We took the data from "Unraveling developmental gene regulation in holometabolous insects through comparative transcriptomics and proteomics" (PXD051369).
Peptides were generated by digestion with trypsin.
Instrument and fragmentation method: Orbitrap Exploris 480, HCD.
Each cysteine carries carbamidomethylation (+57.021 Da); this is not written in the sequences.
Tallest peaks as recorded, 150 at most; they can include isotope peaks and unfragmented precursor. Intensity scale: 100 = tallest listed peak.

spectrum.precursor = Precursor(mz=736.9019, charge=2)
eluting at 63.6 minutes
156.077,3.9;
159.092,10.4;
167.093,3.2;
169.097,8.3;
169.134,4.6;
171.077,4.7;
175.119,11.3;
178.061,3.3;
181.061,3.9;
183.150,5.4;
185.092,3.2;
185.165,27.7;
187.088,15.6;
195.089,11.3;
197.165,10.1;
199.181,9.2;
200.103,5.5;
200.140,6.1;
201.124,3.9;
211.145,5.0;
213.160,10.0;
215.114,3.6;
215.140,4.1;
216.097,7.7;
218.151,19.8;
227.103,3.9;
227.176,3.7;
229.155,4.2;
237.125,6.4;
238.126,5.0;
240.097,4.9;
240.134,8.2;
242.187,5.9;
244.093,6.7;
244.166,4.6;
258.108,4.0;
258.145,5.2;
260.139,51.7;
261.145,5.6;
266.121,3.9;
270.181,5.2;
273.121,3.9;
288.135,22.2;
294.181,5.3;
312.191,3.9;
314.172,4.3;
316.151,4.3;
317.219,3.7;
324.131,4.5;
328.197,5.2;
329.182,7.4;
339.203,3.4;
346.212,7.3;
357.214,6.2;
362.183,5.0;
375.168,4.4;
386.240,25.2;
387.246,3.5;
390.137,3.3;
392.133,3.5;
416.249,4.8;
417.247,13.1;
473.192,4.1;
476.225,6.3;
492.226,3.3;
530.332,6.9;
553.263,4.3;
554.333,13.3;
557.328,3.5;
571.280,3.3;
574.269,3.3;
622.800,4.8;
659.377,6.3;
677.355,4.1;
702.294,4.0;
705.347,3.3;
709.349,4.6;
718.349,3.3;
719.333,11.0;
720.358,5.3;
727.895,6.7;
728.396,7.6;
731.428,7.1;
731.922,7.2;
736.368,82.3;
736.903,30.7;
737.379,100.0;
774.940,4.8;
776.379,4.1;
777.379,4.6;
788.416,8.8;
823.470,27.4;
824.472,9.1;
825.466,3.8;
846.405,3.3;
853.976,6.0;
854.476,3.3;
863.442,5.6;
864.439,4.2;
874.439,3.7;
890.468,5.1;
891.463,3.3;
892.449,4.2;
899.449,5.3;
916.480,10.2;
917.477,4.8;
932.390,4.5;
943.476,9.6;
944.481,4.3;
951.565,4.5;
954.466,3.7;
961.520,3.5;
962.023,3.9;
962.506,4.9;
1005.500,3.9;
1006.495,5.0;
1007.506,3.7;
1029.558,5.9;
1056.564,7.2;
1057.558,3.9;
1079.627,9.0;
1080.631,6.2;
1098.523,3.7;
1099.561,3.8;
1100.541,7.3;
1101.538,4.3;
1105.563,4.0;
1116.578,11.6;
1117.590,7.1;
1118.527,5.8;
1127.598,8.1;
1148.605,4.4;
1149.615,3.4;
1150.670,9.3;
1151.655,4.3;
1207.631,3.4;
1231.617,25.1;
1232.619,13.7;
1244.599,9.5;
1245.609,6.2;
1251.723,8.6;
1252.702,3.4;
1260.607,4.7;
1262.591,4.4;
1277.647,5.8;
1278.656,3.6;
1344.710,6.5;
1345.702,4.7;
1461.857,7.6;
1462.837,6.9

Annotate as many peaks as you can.
218.15 (y2 +AK), 346.21 (y3 +Q), 417.25 (y4 +A), 530.33 (y5 +L), 659.38 (y6 +E), 788.42 (y7 +E), 916.48 (y8 +Q), 1029.56 (y9 +L), 1116.58 (y10 +S), 1231.62 (y11 +D), 1344.71 (y12 +I), 242.19 (b2 +KI), 357.21 (b3 +D), 557.33 (b5 +SL), 943.48 (b8 +QEE), 1056.56 (b9 +L), 1127.60 (b10 +A), 200.14 (y2-H2O), 201.12 (y2-NH3), 328.20 (y3-H2O), 329.18 (y3-NH3), 899.45 (y8-NH3), 1099.56 (y10-NH3), 339.20 (b3-H2O), 727.90 (parent-H2O++), 728.40 (parent-NH3++), 736.90 (parent++), 314.17 (internal ELA), 316.15 (internal IDS), 917.48 (y8 iso1), 944.48 (b8 iso1), 1057.56 (b9 iso1), 1117.59 (y10 iso1), 1232.62 (y11 iso1)

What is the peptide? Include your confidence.
KIDSLQEELAQAK
Confidence in the match: confident, 99%

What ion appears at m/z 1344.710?
Assignment for m/z 1344.710: y12, i.e. the last 12 residues (IDSLQEELAQAK), charge 1+.

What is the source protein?
Ribosome-binding protein 1 (A0A8R2DL96), residues 859 to 871 (shared; other genes: 2).

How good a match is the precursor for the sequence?
That is an error of +0.7 ppm, since the calculated m/z is 736.9014.

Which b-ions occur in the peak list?
b2, b3, b5, b8, b9 and b10.